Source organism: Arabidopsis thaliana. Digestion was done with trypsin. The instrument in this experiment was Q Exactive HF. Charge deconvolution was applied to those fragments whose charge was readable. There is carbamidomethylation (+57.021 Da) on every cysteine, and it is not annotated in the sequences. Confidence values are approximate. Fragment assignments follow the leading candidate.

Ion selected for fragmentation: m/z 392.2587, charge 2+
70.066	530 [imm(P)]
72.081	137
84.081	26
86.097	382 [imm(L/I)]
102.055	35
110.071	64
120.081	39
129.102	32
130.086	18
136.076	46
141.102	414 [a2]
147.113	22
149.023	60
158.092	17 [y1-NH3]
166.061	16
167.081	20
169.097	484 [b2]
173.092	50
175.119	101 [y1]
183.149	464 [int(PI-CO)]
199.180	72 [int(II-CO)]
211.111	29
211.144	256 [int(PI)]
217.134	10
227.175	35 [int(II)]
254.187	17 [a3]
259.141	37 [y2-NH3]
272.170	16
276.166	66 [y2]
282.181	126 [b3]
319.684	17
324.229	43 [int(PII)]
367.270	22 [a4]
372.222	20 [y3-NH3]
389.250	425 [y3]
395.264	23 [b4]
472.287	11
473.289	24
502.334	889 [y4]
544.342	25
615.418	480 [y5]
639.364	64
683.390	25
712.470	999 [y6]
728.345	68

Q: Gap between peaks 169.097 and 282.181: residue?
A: Observed 113.084, residue mass 113.084, matched to leucine or isoleucine (L/I).

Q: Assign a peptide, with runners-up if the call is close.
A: APIIITR
Match probability: 99%

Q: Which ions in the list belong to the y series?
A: y1, y2, y3, y4, y5 and y6.

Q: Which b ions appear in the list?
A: b2, b3 and b4.

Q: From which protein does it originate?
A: AT-hook motif nuclear-localized protein 26 (AHL26, Q9SZ70), residues 133 to 139; number of other genes with the same peptide: 1.